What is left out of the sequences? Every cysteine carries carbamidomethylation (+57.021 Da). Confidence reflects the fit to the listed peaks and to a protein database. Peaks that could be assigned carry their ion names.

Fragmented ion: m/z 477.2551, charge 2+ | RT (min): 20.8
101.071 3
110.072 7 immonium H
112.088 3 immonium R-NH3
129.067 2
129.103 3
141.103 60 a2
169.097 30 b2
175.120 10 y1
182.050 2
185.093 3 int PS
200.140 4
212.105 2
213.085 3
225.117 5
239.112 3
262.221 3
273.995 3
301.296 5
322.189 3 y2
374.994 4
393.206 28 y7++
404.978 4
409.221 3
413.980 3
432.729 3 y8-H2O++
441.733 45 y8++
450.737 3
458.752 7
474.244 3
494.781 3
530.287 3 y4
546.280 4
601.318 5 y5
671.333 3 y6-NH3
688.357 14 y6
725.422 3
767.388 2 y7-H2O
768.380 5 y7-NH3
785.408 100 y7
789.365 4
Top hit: APPSAAHFR (very strong, 99%)
Modified residues: none | Monoisotopic mass: 952.4879 Da | Matched intensity: 80% | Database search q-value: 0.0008 | Protein match: Cartilage intermediate layer protein 1 (CILP, O75339) | Location: 905-913 | Taxon: Homo sapiens | Neutral mass: 952.496 Da | Order not shown by the fragments: A6-H7

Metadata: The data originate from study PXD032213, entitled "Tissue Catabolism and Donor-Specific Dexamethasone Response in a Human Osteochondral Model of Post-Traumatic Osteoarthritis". Sample from Homo sapiens. Experimental condition: material: articular cartilage; clinical group: normal (Collins grade 0-1); treatment: no treatment; time: 21 days culture; medium: low-glucose phenol red-free DMEM. The protease here was trypsin. How were the spectra acquired? On Q Exactive HF-X, using HCD.